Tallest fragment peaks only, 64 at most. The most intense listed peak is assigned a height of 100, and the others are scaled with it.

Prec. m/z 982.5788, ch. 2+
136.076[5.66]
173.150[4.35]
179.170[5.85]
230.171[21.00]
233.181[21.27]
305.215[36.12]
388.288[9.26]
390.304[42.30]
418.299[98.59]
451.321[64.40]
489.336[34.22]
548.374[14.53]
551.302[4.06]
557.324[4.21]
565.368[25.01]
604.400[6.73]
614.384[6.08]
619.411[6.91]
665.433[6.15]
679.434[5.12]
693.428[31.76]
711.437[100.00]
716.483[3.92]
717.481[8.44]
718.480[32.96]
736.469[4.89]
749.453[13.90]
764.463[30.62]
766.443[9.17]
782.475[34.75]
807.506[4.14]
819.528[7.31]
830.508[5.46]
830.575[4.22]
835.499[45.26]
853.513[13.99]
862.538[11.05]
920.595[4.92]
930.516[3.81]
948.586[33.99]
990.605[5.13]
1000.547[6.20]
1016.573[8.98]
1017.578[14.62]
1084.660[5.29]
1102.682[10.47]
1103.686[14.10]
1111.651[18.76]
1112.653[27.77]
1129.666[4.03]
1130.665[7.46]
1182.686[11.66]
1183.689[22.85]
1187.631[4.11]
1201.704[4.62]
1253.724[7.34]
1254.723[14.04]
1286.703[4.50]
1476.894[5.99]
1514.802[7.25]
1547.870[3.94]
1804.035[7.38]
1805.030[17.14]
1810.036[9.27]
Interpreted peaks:
y1 +K[TMTpro]: 451.32
y2 +Y: 614.38
y3 +P: 711.44
y4 +A: 782.48
y5 +A: 853.51
y6 +Y: 1016.57
y7 +L: 1129.67
b1 +[TMTpro]-I: 418.30
b2 +F: 565.37
b3 +Q: 693.43
b4 +A: 764.46
b5 +A: 835.50
b6 +L: 948.59
b7 +Y: 1111.65
b8 +A: 1182.69
b9 +A: 1253.72
a1: 390.30
a3: 665.43
a4: 736.47
a5: 807.51
a6: 920.60
immonium Y: 136.08
cleaved tag: 305.22
Assignment: [TMTpro]-IFQAALYAAPYK[TMTpro], near certain, 99%
Mods: a TMTpro tag on the N-terminus and a TMTpro tag on K12 | Precursor mass error: +0.1 ppm | Explained intensity: 60% | Cleavages seen: 11 of 11 | Organism: Homo sapiens | Residues whose order the peaks leave open: none

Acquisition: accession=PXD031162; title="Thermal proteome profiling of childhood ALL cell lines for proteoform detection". The sample was obtained from Homo sapiens. Experimental condition: material: cells; health: childhood B cell precursor acute lymphoblastic leukemia; extract: soluble protein after heat treatment; fraction: 56. For digestion, trypsin was used. Measured on Q Exactive HF (HCD).